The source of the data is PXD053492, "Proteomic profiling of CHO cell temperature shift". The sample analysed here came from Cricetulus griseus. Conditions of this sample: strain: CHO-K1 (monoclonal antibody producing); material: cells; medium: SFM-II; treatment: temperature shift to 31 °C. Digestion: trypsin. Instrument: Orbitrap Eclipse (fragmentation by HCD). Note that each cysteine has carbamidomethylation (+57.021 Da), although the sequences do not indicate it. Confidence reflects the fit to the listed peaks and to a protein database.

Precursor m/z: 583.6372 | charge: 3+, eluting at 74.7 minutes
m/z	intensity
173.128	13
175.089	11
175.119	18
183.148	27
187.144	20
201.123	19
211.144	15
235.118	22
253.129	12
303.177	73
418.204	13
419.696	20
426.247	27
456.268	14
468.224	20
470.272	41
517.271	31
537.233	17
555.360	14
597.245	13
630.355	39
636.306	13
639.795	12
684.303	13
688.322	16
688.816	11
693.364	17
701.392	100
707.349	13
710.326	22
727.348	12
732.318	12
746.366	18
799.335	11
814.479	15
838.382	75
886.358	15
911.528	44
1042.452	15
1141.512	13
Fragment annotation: 175.09: a2, 175.12: y1, 183.15: int. PL-CO, 211.14: int. PL, 303.18: y2, 418.20: y3, 419.70: b8^2, 456.27: y8^2, 468.22: b9^2, 517.27: y4, 597.25: b6, 630.36: y5, 701.39: y6, 710.33: b7, 814.48: y7, 838.38: b8, 911.53: y8
Possible peptides:
1. MAAGHELQPLAIVDQR (99%)
PTMs: none
Share of listed intensity explained: 59%
Backbone bonds with an ion: 10 of 15
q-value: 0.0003
Measured neutral mass: 1747.890 Da